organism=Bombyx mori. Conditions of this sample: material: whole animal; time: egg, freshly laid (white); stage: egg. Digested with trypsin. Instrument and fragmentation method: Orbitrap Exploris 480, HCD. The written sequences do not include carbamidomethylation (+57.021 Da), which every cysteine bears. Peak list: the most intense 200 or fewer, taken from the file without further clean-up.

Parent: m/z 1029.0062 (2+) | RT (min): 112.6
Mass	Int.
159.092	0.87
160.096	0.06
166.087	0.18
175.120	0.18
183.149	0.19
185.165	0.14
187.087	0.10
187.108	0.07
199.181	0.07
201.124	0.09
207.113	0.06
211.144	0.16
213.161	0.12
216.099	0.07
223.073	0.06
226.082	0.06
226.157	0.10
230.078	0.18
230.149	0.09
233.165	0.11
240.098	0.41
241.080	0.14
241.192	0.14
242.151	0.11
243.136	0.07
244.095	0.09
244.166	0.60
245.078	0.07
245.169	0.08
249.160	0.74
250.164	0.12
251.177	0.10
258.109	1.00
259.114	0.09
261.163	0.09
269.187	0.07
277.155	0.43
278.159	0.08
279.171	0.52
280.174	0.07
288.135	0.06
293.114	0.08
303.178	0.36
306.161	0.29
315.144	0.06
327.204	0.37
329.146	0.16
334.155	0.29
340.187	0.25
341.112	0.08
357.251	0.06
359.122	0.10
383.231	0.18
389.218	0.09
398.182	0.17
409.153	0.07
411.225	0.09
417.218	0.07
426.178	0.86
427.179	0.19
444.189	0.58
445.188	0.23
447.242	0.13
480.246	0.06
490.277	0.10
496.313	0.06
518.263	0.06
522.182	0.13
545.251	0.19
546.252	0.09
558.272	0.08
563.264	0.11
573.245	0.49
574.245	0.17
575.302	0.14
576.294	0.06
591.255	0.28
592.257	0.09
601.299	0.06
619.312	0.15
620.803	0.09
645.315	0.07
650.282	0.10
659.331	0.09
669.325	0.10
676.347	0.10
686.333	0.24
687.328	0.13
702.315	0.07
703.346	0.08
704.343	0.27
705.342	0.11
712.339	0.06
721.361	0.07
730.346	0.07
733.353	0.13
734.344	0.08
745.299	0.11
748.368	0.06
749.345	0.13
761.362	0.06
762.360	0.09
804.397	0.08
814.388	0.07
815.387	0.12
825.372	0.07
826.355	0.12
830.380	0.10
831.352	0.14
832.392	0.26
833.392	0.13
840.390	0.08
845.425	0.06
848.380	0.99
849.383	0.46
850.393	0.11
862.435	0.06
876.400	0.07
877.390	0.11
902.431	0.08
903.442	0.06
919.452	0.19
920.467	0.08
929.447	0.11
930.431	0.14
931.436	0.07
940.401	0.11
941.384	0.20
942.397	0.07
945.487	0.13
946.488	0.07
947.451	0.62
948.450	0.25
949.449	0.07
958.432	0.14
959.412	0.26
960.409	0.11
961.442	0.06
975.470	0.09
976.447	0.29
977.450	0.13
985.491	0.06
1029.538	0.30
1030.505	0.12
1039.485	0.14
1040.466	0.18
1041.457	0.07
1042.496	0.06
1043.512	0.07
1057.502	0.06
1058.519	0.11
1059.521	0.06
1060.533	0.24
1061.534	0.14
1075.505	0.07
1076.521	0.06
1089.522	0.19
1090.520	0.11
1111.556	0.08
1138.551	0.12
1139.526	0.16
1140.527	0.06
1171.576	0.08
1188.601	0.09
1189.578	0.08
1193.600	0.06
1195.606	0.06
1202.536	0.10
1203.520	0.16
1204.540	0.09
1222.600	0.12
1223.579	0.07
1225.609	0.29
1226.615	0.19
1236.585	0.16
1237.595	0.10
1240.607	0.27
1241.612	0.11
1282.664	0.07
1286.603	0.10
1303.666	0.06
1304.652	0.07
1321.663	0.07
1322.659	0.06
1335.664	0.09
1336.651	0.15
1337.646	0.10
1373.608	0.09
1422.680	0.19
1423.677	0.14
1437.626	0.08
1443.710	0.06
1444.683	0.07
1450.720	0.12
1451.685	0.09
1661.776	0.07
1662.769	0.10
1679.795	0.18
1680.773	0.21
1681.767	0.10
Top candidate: EQWFLQPTKYENDVLF - 0.99
Formula: C98H137N21O28 | Explained intensity: 36% | Bond coverage: 11 of 15 | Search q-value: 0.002 | Order taken from the database: E1-Q2, T8-Y10, N12-D13
Identified fragments: b2 (258.109) | imm. W (159.092) | b3-H2O (426.178) | b3 (444.189) | y2 (279.171) | b4-H2O (573.245) | b2-H2O (240.098) | int(PTK) (327.204) | y10 (1225.609) | b4 (591.255) | b5 (704.343) | b6 (832.392) | b5-H2O (686.333) | b3 13C (445.188) | y10 13C (1226.615) | b3-H2O 13C (427.179) | y1 (166.087) | b13 (1679.795) | b4-H2O 13C (574.245) | int(NDV) (329.146) | y11-NH3 (1336.651) | int(PTKYE) (619.312) | b2-NH3 (241.080) | int(QWFL) (575.302) | int(WFL) (447.242) | int(PTKYEN) (733.353) | int(YEND) (522.182) | b6 13C (833.392) | b5-NH3 (687.328) | b6-NH3 (815.387) | b11 (1450.720) | a4 (563.264) | b5 13C (705.342) | b7 (929.447) | b13-NH3 (1662.769) | int(END) (359.122) | a5 (676.347) | y11-NH3 13C (1337.646) | b2 13C (259.114) | y2-H2O (261.163) | b4 13C (592.257) | int(FLQ) (389.218) | y11-H2O (1335.664) | int(END-H2O) (341.112) | b13 2+ (840.390) | y2 13C (280.174) | b10 (1321.663) | b13-H2O (1661.776) | b6-H2O (814.388) | b10-NH3 (1304.652) | imm. W 13C (160.096) | b10-H2O (1303.666) | b10 13C (1322.659)